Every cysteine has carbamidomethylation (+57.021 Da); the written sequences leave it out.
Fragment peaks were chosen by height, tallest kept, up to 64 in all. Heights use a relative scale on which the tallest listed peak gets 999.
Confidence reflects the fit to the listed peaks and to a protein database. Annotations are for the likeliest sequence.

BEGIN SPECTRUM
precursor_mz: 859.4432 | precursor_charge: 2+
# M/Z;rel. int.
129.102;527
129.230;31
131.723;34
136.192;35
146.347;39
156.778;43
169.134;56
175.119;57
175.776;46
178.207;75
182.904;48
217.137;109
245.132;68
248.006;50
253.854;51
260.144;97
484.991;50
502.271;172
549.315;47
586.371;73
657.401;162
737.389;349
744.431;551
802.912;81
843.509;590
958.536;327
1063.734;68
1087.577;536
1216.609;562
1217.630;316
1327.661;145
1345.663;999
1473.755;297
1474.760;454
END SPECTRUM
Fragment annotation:
| m/z | ion |
|---|---|
| 175.119 | y1 +R |
| 586.371 | y6 |
| 657.401 | y7 +A |
| 744.431 | y8 +S |
| 843.509 | y9 +V |
| 958.536 | y10 +D |
| 1087.577 | y11 +E |
| 1216.609 | y12 +E |
| 1345.663 | y13 +E |
| 1473.755 | y14 +K |
| 737.389 | y14(2+) |
| 802.912 | y15(2+) +M |
| 245.132 | b2 +IM |
| 502.271 | b4 +KE |
| 1327.661 | y13-H2O |
| 217.137 | a2 |
| 260.144 | MK internal |
| 1474.760 | y14 13C |
Leading candidate: IMKEEEDVSAGVAAIR (0.99)
Mods: none | Molecular formula: C72H124N20O26S | Mass error: +0.1 ppm | Share of listed intensity explained: 79% | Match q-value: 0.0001 | Protein: Translation initiation factor eIF2B subunit alpha (LOC113492631, A0A7E5VCI0) | Location: 13-28 | Taxon: Trichoplusia ni

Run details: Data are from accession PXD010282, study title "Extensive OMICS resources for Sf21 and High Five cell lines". The study's record names Spodoptera frugiperda and Trichoplusia ni. Experimental condition: strain: High Five; material: cells; extract: tryptic peptides, high pH reversed-phase prefractionated; method: MaxQuant Andromeda peak list, HCD FTMS. Peptides were generated by digestion with trypsin. These are deconvoluted peaks, so an ion of higher charge, the precursor included, can appear at its 1+ m/z.